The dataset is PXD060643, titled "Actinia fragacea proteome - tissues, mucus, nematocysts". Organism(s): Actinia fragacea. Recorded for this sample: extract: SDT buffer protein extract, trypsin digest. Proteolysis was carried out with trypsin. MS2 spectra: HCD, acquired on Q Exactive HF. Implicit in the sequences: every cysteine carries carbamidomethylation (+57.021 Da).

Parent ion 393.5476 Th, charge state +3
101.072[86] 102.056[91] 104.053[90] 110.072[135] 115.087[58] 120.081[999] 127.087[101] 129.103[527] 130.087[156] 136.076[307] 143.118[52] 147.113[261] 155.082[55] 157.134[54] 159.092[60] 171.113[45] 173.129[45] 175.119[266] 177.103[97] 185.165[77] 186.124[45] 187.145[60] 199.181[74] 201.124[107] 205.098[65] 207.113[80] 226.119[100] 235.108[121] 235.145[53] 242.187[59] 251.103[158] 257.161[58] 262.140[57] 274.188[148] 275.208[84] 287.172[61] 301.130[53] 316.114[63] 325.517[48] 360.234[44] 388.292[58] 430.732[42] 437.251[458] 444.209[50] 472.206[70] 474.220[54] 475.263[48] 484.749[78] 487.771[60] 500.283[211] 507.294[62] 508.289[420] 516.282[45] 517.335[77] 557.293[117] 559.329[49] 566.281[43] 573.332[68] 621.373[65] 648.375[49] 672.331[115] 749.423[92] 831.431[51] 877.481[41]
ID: FGPQTMELKK
Reliability: 0.99
Molecular formula: C53H87N13O15S
Theoretical neutral mass: 1177.6165 Da
Precursor error: +3.8 ppm
Explained intensity: 39%
Cleavages seen: 9 of 9
Stretches of unproven order: none
Labelled peaks:
* 101.072 = Q immonium
* 102.056 = E immonium
* 104.053 = M immonium
* 120.081 = F immonium
* 129.103 = y1-H2O
* 130.087 = y1-NH3
* 147.113 = y1
* 177.103 = a2
* 205.098 = b2
* 275.208 = y2
* 325.517 = y8³⁺
* 388.292 = y3
* 430.732 = y7-NH3²⁺
* 487.771 = y8²⁺
* 516.282 = y9²⁺
* 517.335 = y4
* 648.375 = y5
* 749.423 = y6
* 877.481 = y7